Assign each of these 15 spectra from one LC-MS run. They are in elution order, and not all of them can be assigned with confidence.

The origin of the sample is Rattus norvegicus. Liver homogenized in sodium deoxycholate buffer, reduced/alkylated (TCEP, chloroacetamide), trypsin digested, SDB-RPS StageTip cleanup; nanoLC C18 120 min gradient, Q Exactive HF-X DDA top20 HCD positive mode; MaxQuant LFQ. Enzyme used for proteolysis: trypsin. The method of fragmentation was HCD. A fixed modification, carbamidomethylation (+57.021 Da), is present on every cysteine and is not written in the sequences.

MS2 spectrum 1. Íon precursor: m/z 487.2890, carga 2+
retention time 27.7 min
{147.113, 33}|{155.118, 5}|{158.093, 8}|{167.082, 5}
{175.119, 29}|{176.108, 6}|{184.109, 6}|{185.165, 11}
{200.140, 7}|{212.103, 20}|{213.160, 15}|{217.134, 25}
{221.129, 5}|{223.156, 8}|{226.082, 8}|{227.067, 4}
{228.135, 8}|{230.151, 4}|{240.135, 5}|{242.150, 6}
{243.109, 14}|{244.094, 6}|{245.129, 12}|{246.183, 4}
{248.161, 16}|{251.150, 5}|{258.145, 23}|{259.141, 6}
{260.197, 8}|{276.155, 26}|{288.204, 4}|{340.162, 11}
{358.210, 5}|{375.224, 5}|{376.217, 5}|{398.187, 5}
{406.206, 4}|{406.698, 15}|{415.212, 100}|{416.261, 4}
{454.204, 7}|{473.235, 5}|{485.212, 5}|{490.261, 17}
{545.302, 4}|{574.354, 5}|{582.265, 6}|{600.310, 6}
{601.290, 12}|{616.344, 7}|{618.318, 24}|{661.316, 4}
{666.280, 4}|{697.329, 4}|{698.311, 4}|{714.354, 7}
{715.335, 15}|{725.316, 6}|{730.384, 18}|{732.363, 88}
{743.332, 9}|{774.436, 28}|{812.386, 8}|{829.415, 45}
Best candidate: AKAEVQSLK (0.90)
Calculated monoisotopic mass: 972.5604 Da
Peak annotations: 147.113 -> y1, 200.140 -> b2, 260.197 -> y2, 574.354 -> y5, 774.436 -> y7

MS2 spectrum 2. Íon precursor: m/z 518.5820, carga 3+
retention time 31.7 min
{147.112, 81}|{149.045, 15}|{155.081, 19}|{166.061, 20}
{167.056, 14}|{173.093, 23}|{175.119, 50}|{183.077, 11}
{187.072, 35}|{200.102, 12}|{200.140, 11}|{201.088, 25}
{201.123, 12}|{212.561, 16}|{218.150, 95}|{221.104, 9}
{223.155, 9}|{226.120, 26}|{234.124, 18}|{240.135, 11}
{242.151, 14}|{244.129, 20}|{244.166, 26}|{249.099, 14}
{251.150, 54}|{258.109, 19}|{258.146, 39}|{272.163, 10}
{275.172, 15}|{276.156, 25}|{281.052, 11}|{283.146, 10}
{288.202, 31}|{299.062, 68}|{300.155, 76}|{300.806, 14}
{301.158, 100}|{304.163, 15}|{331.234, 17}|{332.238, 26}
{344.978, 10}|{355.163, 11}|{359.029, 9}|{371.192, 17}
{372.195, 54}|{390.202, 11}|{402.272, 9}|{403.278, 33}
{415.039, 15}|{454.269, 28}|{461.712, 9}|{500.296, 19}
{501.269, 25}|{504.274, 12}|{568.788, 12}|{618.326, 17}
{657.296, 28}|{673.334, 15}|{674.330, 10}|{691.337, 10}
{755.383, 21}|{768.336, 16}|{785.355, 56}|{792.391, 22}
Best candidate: EAAEQAAQHNSELR (0.90)
Calculated monoisotopic mass: 1552.7230 Da
Peak annotations: 173.093 -> a2, 175.119 -> y1, 183.077 -> b2-18, 201.088 -> b2, 244.129 -> a3, 288.202 -> y2, 504.274 -> y4, 618.326 -> y5, 755.383 -> y6

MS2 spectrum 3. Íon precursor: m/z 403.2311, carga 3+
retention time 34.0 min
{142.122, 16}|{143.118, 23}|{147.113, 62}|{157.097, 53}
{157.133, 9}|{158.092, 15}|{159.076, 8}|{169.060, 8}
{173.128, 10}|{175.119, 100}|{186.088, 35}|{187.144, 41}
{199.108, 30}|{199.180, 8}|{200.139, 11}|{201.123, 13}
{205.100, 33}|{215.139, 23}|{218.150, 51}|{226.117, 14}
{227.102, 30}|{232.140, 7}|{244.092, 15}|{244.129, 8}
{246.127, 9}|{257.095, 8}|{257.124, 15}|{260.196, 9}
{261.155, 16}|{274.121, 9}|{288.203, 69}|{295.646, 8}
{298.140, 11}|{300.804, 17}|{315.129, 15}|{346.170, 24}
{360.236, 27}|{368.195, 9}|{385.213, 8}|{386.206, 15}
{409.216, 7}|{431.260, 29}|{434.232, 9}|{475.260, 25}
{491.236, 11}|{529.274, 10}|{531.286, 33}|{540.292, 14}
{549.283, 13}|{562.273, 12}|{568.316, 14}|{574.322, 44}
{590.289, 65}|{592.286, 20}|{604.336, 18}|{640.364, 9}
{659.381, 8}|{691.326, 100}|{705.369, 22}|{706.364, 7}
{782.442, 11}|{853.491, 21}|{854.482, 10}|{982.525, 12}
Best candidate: KPEATLHGLNK (0.99)
Calculated monoisotopic mass: 1206.6721 Da
Peak annotations: 147.113 -> y1, 244.129 -> y2-17, 261.155 -> y2, 409.216 -> b8-17^2, 431.260 -> y4, 531.286 -> b10^2, 540.292 -> y10^2, 568.316 -> y5, 604.336 -> prec^2, 640.364 -> b6, 782.442 -> y7, 853.491 -> y8, 982.525 -> y9

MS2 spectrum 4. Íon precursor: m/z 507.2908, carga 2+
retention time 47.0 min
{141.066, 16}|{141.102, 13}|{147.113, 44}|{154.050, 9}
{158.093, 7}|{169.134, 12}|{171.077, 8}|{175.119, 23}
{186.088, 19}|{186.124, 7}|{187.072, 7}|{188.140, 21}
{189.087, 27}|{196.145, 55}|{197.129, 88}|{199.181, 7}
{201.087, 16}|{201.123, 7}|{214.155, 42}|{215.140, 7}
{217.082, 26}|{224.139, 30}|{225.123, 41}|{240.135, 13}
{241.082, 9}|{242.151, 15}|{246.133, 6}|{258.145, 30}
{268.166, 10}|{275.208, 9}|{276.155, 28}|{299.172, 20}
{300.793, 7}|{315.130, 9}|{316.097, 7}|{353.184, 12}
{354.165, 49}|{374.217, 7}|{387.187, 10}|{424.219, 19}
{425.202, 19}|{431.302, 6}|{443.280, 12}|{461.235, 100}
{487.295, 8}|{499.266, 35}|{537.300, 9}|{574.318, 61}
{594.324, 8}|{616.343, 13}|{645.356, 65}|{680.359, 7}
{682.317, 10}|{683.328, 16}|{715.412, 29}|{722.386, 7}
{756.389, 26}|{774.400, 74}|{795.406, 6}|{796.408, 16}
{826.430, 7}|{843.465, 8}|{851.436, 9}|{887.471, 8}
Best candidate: NAILDQLAR (0.60); none of these (0.40)
Peak annotations: 158.093 -> a2, 175.119 -> y1, 186.088 -> b2, 299.172 -> b3, 487.295 -> y4, 715.412 -> y6
Likely co-fragmented peptide: QLEALGQEK [z=2] - 147.113 -> y1, 242.151 -> b2, 276.155 -> y2, 461.235 -> y4, 574.318 -> y5, 645.356 -> y6, 774.400 -> y7

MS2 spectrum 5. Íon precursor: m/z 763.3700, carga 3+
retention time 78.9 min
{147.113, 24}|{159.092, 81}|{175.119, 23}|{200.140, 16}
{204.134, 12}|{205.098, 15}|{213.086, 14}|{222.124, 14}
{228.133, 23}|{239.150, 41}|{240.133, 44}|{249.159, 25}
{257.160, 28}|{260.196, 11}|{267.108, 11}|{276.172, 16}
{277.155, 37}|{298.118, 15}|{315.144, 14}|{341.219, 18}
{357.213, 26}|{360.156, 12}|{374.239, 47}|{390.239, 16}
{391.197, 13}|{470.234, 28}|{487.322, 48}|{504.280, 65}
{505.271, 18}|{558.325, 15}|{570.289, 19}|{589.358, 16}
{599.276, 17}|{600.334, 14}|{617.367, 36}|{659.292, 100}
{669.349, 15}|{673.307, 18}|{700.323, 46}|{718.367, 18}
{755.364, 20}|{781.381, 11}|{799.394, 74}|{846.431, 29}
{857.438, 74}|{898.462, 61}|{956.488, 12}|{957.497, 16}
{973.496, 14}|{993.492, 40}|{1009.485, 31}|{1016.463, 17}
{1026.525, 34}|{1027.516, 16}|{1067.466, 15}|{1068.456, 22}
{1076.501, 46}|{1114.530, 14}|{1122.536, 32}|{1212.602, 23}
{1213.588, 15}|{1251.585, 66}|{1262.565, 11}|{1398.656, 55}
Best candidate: KQPDFSTSGQWQVVTEHEGK (0.99)
Calculated monoisotopic mass: 2287.0869 Da
Peak annotations: 147.113 -> y1, 159.092 -> Imm-W, 204.134 -> y2, 239.150 -> b2-18, 240.133 -> b2-17, 257.160 -> b2, 360.156 -> PDF internal, 391.197 -> y7-18^2, 470.234 -> y4, 599.276 -> y5, 700.323 -> y6, 781.381 -> y7-18, 799.394 -> y7, 898.462 -> y8, 1009.485 -> y9-17, 1016.463 -> y18^2, 1026.525 -> y9, 1076.501 -> b10, 1212.602 -> y10, 1262.565 -> b11
Likely co-fragmented peptide: KFEEFQEELTAR [z=2] - 175.119 -> y1, 276.172 -> b2, 718.367 -> y6, 846.431 -> y7, 993.492 -> y8, 1067.466 -> b8, 1122.536 -> y9, 1251.585 -> y10, 1398.656 -> y11

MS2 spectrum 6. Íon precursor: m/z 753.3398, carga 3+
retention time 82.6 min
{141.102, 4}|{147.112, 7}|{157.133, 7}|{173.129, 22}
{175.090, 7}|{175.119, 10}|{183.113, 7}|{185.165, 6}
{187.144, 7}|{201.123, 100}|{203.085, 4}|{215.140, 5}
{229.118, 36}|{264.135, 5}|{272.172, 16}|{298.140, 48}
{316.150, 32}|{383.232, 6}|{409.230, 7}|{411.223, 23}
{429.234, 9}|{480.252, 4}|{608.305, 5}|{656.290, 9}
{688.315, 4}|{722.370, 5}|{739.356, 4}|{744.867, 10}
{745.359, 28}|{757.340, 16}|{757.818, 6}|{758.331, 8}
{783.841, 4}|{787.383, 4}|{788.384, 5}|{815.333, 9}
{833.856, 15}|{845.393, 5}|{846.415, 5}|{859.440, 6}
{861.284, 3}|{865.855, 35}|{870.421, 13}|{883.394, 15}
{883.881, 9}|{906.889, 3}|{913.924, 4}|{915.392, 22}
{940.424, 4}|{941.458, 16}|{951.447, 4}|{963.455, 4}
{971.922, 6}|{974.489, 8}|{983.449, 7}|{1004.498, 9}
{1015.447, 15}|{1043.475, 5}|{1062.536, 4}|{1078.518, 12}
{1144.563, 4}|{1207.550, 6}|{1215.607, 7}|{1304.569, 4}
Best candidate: DLSLVTDCM[Oxidation]EHALTSCHPR (0.99)
Calculated monoisotopic mass: 2256.9926 Da
Peak annotations: 175.119 -> y1, 187.144 -> LT-28 internal, 201.123 -> a2, 215.140 -> LT internal, 229.118 -> b2, 272.172 -> y2, 298.140 -> b3-18, 316.150 -> b3, 409.230 -> y3, 411.223 -> b4-18, 429.234 -> b4, 656.290 -> y5, 757.340 -> y6, 757.818 -> y12^2, 815.333 -> y13^2, 833.856 -> y14-64^2, 865.855 -> y14^2, 870.421 -> y7, 883.394 -> y15-64^2, 915.392 -> y15^2, 941.458 -> y8, 983.449 -> y17-64^2, 1015.447 -> y17^2, 1078.518 -> y9

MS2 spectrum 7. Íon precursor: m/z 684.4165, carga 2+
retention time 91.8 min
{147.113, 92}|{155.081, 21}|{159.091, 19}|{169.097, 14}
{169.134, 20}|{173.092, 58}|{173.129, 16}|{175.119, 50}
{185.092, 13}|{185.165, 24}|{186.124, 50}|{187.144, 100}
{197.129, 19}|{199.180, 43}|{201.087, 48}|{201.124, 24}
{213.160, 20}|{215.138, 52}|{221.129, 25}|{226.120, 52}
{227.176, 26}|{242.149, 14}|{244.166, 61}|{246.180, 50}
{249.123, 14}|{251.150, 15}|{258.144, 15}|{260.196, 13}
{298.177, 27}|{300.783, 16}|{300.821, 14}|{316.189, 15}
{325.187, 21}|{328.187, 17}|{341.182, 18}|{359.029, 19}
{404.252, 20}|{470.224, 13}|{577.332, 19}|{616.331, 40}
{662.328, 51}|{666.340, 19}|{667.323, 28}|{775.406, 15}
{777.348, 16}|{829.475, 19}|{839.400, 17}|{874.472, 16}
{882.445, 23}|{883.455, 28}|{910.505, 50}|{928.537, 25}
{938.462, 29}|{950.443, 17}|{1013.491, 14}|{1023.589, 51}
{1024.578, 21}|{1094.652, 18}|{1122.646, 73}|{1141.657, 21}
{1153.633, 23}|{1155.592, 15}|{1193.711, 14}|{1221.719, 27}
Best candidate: LLDTVRPDIVVK (0.90)
Calculated monoisotopic mass: 1366.8184 Da
Peak annotations: 147.113 -> y1, 199.180 -> a2, 227.176 -> b2, 246.180 -> y2, 328.187 -> DIV internal, 910.505 -> b8, 1023.589 -> b9, 1094.652 -> a10, 1122.646 -> b10, 1141.657 -> y10, 1221.719 -> b11

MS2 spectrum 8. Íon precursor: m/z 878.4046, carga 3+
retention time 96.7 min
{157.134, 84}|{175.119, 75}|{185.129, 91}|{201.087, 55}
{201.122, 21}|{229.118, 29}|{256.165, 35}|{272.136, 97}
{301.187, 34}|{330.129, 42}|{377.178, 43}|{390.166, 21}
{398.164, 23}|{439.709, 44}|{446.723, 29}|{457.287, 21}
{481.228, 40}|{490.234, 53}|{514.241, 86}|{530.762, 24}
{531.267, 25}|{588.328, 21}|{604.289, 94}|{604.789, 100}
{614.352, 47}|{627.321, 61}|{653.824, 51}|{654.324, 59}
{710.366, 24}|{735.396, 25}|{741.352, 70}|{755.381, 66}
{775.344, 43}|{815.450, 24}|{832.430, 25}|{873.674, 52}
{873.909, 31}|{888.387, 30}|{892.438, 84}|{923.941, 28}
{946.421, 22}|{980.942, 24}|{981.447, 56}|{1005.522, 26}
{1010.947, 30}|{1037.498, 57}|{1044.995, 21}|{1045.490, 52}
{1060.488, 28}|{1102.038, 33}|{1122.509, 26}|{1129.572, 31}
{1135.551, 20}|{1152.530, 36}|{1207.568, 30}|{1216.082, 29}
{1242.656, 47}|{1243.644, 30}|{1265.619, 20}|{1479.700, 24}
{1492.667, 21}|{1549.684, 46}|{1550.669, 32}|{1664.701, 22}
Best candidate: ALAEEVEVQDGPNEDGNMFMRPGK (0.99)
Calculated monoisotopic mass: 2632.1898 Da
Peak annotations: 157.134 -> a2, 185.129 -> b2, 256.165 -> b3, 301.187 -> y3, 330.129 -> AEE internal, 398.164 -> QDGP internal, 457.287 -> y4, 588.328 -> y5, 735.396 -> y6, 775.344 -> y14^2, 888.387 -> y16-17^2, 946.421 -> y17^2, 1010.947 -> y18^2, 1037.498 -> y9, 1060.488 -> y19^2, 1152.530 -> y10, 1492.667 -> y13, 1549.684 -> y14, 1664.701 -> y15
Likely co-fragmented peptide: RDPSVGEHTVEVLKDYGFSQEEIHQLHSDR [z=4] - 175.119 -> y1, 272.136 -> b2, 377.178 -> y3, 627.321 -> y5, 741.352 -> b7, 755.381 -> y6, 892.438 -> y7, 1005.522 -> y8, 1207.568 -> b11

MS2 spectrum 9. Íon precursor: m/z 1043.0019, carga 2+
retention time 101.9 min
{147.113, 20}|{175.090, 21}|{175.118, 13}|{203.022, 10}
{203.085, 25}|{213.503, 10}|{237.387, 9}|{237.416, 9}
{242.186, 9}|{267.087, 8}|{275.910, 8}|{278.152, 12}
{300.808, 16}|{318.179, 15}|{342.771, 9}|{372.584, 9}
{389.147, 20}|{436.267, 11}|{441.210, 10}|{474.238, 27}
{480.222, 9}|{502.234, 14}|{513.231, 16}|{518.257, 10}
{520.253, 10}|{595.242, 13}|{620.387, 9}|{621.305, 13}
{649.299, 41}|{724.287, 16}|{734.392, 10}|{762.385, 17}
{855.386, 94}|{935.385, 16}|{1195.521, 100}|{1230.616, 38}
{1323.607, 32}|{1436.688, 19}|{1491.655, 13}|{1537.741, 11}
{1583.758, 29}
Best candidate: AMEGIFIKPGADPSTGHDEL (0.90)
Calculated monoisotopic mass: 2083.9885 Da
Peak annotations: 175.090 -> a2, 203.085 -> b2, 242.186 -> IK internal, 318.179 -> GIF internal, 389.147 -> b4, 474.238 -> a5, 480.222 -> PSTGH internal, 502.234 -> b5, 513.231 -> y4, 595.242 -> PSTGHD internal, 621.305 -> a6, 649.299 -> b6, 734.392 -> a7, 762.385 -> b7, 855.386 -> y8, 1195.521 -> y12, 1230.616 -> b12, 1323.607 -> y13, 1436.688 -> y14, 1583.758 -> y15

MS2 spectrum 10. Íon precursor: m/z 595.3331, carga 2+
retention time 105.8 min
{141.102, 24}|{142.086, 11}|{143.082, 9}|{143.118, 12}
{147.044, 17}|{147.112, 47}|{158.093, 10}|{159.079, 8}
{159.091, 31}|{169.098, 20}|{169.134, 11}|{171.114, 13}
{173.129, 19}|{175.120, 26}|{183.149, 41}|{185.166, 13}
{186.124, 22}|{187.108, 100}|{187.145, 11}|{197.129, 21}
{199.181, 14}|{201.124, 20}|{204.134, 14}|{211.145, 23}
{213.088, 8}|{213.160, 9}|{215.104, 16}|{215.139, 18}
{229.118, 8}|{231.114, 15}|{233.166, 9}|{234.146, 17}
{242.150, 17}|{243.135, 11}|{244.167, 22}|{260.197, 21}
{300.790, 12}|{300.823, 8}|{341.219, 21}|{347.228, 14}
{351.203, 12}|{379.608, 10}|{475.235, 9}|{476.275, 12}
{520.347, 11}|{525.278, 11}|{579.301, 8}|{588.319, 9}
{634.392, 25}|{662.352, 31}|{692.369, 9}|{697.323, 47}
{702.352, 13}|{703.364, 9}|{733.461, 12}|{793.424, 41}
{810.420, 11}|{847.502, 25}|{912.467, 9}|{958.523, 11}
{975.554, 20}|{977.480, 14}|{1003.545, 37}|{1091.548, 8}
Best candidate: DVQNVNFLLK (0.99)
Calculated monoisotopic mass: 1188.6503 Da
Peak annotations: 147.112 -> y1, 187.108 -> a2, 215.104 -> b2, 260.197 -> y2, 520.347 -> y4, 634.392 -> y5, 733.461 -> y6, 847.502 -> y7, 912.467 -> b8-18, 958.523 -> y8-17, 975.554 -> y8

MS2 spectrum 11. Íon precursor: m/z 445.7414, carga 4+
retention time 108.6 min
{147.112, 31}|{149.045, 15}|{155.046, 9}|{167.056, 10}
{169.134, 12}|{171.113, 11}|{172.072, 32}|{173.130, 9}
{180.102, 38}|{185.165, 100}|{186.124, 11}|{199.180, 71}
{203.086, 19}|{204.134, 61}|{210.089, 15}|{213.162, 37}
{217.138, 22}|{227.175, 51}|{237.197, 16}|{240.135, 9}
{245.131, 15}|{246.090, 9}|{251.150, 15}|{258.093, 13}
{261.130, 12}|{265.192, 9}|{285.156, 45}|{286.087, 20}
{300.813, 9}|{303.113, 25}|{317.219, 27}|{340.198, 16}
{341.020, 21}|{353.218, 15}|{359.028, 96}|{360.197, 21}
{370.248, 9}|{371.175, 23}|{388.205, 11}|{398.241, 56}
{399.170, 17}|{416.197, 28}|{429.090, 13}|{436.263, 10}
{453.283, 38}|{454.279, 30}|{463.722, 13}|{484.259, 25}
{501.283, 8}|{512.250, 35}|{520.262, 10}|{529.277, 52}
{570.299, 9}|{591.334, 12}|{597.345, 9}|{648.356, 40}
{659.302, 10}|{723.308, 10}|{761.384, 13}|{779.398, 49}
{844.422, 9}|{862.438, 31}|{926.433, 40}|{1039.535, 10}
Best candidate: LLGNMIVIM[Oxidation]MGHHLGK (0.98)
Calculated monoisotopic mass: 1778.9358 Da
Peak annotations: 147.112 -> y1, 186.124 -> y2-18, 199.180 -> a2, 204.134 -> y2, 227.175 -> b2, 285.156 -> LGN internal, 303.113 -> GNM internal, 317.219 -> y3, 360.197 -> VIM[Oxidation] internal, 370.248 -> a4, 398.241 -> b4, 416.197 -> LGNM internal, 454.279 -> y4, 463.722 -> y8^2, 501.283 -> a5, 512.250 -> b5-17, 520.262 -> y9^2, 529.277 -> b5, 591.334 -> y5, 648.356 -> y6, 779.398 -> y7, 862.438 -> y8-64, 926.433 -> y8

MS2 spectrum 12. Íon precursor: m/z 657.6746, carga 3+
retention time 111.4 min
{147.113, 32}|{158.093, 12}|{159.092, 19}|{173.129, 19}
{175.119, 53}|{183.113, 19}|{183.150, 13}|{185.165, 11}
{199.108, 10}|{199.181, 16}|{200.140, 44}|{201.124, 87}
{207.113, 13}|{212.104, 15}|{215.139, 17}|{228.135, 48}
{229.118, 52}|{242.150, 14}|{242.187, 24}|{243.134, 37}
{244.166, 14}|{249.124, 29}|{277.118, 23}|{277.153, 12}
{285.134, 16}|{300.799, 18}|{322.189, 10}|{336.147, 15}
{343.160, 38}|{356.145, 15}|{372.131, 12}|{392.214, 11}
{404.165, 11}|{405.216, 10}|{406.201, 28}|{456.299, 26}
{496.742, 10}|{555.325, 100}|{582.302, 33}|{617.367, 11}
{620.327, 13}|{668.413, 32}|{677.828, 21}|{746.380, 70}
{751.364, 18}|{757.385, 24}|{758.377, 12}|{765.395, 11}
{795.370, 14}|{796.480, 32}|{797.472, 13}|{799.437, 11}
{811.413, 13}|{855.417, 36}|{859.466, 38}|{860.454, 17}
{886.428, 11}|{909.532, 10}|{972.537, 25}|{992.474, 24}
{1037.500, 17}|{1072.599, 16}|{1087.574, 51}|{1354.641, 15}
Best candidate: DILKFPEELEHVESASK (0.99)
Calculated monoisotopic mass: 1969.9997 Da
Peak annotations: 147.113 -> y1, 201.124 -> a2, 229.118 -> b2, 392.214 -> y4, 617.367 -> b5, 620.327 -> y6, 677.828 -> y12^2, 751.364 -> y13^2, 757.385 -> y7, 886.428 -> y8, 1354.641 -> y12

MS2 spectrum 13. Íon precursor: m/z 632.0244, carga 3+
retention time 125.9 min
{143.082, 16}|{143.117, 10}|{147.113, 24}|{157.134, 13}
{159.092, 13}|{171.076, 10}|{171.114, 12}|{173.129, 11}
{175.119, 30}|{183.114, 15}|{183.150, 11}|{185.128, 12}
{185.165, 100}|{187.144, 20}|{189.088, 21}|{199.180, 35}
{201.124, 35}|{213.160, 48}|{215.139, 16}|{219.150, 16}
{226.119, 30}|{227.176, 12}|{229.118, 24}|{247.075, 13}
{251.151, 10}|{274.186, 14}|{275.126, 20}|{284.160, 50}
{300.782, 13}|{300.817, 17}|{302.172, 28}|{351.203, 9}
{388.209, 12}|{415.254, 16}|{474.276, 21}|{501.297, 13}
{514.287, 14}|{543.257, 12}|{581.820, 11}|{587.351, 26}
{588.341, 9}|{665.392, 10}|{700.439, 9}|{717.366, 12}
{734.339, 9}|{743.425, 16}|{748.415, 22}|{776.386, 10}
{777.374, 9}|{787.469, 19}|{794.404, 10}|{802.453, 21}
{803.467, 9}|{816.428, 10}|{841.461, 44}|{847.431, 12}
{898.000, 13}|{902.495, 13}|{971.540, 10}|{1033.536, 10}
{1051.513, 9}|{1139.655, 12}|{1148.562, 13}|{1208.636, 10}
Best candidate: VLADAERPLLVQDLWR (0.99)
Calculated monoisotopic mass: 1893.0472 Da
Peak annotations: 159.092 -> Imm-W, 175.119 -> y1, 185.165 -> a2, 213.160 -> b2, 474.276 -> y3, 543.257 -> QDLW internal, 717.366 -> y5, 748.415 -> y12^2, 816.428 -> y6, 841.461 -> y14^2, 898.000 -> y15^2, 1139.655 -> y9

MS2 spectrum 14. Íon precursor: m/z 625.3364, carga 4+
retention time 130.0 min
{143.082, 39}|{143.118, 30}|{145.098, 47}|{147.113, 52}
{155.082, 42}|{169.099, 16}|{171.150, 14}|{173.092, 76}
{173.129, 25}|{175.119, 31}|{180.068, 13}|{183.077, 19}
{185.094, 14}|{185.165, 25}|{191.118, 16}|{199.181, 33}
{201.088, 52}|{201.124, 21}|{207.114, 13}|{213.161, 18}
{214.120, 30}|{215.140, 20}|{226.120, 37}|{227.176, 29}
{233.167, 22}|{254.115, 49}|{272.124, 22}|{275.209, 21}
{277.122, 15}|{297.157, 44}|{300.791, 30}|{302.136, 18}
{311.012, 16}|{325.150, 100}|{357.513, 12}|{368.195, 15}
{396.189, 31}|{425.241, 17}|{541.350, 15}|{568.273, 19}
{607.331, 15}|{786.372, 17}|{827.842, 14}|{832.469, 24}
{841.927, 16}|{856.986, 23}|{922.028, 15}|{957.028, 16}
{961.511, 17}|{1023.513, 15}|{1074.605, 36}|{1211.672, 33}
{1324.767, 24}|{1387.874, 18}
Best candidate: EAAAAATAEFLQLHLESVEELKK (0.99)
Calculated monoisotopic mass: 2497.3064 Da
Peak annotations: 143.082 -> AA internal, 147.113 -> y1, 173.092 -> a2, 183.077 -> b2-18, 201.088 -> b2, 214.120 -> AAA internal, 254.115 -> b3-18, 272.124 -> b3, 275.209 -> y2, 277.122 -> EF internal, 302.136 -> TAE internal, 325.150 -> b4-18, 396.189 -> b5-18, 568.273 -> b7-18, 786.372 -> b9, 832.469 -> y7, 856.986 -> y14^2, 957.028 -> y16^2, 961.511 -> y8, 1074.605 -> y9, 1211.672 -> y10, 1324.767 -> y11

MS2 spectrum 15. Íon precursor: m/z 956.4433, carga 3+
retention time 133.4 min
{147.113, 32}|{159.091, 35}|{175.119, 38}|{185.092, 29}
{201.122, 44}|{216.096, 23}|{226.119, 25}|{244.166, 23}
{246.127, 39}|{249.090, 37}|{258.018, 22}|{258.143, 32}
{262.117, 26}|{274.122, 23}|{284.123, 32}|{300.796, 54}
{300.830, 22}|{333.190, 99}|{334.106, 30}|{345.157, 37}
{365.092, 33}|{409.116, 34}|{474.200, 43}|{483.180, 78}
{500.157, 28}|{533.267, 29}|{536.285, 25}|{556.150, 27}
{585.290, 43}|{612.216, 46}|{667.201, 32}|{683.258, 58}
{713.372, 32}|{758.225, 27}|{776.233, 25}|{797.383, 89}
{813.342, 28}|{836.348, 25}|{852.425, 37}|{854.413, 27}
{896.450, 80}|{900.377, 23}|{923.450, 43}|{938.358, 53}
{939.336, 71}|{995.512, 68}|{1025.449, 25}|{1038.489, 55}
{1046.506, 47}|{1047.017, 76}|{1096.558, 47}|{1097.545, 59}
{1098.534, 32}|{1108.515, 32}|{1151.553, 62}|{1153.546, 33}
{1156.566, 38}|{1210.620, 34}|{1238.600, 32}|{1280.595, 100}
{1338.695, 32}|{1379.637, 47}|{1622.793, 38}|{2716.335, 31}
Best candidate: M[Oxidation]TCM[Oxidation]GYPGTTLDKVELDAATFAEWK (0.90)
Calculated monoisotopic mass: 2866.2864 Da
Peak annotations: 147.113 -> y1, 159.091 -> Imm-W, 185.092 -> b2-64, 249.090 -> b2, 333.190 -> y2, 365.092 -> CM[Oxidation]G internal, 409.116 -> b3, 533.267 -> y4, 556.150 -> b4, 758.225 -> b6-18, 776.233 -> b6, 852.425 -> y7, 923.450 -> y8, 1038.489 -> y9, 1046.506 -> y19^2, 1047.017 -> y19^2+i, 1151.553 -> y10, 1156.566 -> y21^2, 1280.595 -> y11, 1622.793 -> y14